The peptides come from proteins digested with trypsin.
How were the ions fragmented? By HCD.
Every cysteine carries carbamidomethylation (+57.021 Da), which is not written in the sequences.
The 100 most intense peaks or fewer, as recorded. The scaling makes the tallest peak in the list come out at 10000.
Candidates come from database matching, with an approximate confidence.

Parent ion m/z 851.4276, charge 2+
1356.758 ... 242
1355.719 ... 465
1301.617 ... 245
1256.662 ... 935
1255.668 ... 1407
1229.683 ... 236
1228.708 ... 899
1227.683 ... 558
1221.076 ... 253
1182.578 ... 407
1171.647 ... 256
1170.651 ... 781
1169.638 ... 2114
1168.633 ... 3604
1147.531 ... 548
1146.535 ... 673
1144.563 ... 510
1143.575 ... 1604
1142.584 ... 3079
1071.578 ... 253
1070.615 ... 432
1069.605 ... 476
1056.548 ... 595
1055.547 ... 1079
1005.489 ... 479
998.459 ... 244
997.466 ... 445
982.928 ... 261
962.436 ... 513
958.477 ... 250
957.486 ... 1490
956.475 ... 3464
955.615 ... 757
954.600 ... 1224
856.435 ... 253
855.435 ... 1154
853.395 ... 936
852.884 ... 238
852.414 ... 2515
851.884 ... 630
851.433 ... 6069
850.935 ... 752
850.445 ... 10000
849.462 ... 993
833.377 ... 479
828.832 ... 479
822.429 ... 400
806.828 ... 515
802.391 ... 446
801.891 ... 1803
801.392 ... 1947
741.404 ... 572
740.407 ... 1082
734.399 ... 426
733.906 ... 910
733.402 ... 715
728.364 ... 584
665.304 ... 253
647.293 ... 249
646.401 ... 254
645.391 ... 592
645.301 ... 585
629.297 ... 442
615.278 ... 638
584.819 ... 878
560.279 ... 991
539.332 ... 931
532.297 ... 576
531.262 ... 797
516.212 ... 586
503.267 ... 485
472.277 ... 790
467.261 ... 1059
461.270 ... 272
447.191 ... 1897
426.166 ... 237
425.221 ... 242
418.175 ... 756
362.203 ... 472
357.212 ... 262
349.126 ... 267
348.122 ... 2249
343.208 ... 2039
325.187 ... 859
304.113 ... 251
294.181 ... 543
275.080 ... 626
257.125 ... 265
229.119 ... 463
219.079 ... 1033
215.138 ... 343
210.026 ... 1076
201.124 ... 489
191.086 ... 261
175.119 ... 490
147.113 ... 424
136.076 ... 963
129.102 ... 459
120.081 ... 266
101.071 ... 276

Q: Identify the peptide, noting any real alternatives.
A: SMEVLSVTDGGSPVPAR
Certainty: 99%

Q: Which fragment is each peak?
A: precursor^2 851.43 | y10 956.48 | y12 1142.58 | b3 348.12 | y3 343.21 | b4 447.19 | y10 13C 957.49 | y13 1255.67 | y9 855.44 | y8 740.41 | y11 1055.55 | b2 219.08 | b5 560.28 | y13 13C 1256.66 | y5 539.33 | y11 13C 1056.55 | b7-18 728.36 | PVP internal 294.18 | b9 962.44 | y1 175.12 | b6-18 629.30 | b3 13C 349.13 | a2 191.09 | y9 13C 856.44